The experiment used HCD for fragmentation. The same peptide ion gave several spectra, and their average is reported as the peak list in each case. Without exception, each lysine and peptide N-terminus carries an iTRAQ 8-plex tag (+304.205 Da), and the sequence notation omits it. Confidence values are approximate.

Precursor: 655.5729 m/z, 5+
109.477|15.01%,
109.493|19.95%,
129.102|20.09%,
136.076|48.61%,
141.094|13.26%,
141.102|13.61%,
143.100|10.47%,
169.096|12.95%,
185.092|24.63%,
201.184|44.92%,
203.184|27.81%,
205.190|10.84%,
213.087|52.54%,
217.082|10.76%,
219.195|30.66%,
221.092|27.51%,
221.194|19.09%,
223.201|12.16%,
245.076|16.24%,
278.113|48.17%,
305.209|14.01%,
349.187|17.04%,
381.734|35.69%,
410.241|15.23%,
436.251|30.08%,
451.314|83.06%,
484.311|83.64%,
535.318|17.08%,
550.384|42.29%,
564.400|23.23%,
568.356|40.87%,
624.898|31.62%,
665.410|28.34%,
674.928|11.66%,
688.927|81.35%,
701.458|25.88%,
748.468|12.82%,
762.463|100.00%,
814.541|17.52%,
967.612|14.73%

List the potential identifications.
MVKPALQFIQGTDEMTIPDVK (prob. 99%)

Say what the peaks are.
762.463 -> y(4); 484.311 -> b(3)^2; 451.314 -> y(1); 688.927 -> b(7)^2; 213.087 -> int PD; 550.384 -> y(2); 568.356 -> b(5)^2; 381.734 -> y(4)^2; 624.898 -> b(6)^2; 436.251 -> b(1); 665.410 -> y(3); 185.092 -> int PD-28; 535.318 -> b(2); 245.076 -> int DE; 410.241 -> int PALQ; 967.612 -> b(3); 305.209 -> cleaved tag; 141.102 -> int PA-28; 169.096 -> int PA; 217.082 -> int TD